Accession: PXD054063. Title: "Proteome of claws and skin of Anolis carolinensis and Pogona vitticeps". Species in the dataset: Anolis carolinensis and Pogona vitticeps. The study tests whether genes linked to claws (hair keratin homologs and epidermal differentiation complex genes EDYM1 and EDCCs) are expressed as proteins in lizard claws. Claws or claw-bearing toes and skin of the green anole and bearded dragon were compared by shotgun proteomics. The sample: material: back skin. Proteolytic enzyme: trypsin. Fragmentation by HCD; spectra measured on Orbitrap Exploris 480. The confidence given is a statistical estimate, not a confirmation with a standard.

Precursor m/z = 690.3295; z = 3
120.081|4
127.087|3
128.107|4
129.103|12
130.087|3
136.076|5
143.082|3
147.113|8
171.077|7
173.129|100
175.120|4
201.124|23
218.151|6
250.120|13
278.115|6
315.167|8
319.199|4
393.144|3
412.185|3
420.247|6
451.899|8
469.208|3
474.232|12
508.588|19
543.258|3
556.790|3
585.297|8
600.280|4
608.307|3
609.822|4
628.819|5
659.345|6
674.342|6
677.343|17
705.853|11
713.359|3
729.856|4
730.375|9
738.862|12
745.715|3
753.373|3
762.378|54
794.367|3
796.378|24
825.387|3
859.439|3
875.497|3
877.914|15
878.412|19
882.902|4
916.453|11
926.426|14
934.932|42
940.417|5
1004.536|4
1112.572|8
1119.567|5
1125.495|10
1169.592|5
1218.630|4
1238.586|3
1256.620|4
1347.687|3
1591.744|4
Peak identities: 147.113 -> y1, 218.151 -> y2, 319.199 -> y3, 420.247 -> y4, 875.497 -> y8, 1004.536 -> y9, 1119.567 -> y10, 1218.630 -> y11, 609.822 -> y11 2+, 1347.687 -> y12, 674.342 -> y12 2+, 738.862 -> y13 2+, 1591.744 -> y14, 796.378 -> y14 2+, 877.914 -> y15 2+, 934.932 -> y16 2+, 201.124 -> b2, 315.167 -> b3, 926.426 -> b16 2+, 129.103 -> y1-H2O, 130.087 -> y1-NH3, 729.856 -> y13-H2O 2+, 173.129 -> a2, 250.120 -> internal-NY-CO, 278.115 -> internal-NY, 393.144 -> internal-NYD, 136.076 -> Imm-Y, 878.412 -> y15 2+ iso1
Assignment: TVNYDEEVDEAREVTTAK (99%)
Molecular formula: C86H137N23O36; Calculated mass: 2067.9597 Da; Precursor mass error: +3.4 ppm; Intensity explained: 58%; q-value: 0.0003; Organism: Pogona vitticeps; Observed mass: 2067.967 Da; Order not shown by the fragments: T1-V2, A11-V14